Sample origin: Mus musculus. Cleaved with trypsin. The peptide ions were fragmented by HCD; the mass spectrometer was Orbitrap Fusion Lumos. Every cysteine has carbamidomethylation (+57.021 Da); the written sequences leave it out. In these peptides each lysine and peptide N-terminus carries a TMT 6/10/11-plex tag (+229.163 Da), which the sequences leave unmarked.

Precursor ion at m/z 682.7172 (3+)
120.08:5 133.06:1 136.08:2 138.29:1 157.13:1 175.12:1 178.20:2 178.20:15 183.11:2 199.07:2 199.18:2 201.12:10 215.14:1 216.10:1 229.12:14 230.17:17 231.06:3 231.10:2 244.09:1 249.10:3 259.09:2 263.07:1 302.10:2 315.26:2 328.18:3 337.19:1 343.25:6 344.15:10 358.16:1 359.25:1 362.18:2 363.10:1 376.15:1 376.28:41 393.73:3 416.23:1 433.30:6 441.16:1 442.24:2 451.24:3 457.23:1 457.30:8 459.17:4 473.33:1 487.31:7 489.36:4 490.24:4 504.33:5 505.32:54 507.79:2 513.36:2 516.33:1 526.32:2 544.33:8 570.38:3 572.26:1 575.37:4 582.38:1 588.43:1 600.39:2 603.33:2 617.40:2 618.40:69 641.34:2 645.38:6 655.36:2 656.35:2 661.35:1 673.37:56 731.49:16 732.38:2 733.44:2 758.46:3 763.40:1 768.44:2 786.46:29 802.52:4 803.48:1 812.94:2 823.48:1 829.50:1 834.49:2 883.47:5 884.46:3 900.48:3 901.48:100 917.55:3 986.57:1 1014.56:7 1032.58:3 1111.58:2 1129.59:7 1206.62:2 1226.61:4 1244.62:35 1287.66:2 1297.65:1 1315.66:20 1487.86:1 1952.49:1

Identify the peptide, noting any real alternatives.
1. LNSELDLDDAILEK (confidence 99%)

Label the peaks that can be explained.
201.12 internal LD-CO
229.12 internal LD
230.17 intact tag
231.06 internal DD
302.10 internal DDA
315.26 a1
343.25 b1
344.15 internal DLD
358.16 internal ELD
359.25 y1-NH3
376.28 y1
457.23 internal LDLD
457.30 b2
459.17 internal DLDD
487.31 y2-H2O
505.32 y2
507.79 y7-H2O++
516.33 a3
526.32 b3-H2O
544.33 b3
600.39 y3-H2O
618.40 y3
645.38 a4
655.36 b4-H2O
656.35 b4-NH3
673.37 b4
731.49 y4
758.46 a5
768.44 b5-H2O
786.46 b5
802.52 y5
883.47 b6-H2O
884.46 b6-NH3
901.48 b6
917.55 y6
986.57 a7
1014.56 b7
1032.58 y7
1111.58 b8-H2O
1129.59 b8
1226.61 b9-H2O
1244.62 b9
1287.66 a10
1297.65 b10-H2O
1315.66 b10

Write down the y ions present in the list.
y1, y2, y3, y4, y5, y6 and y7.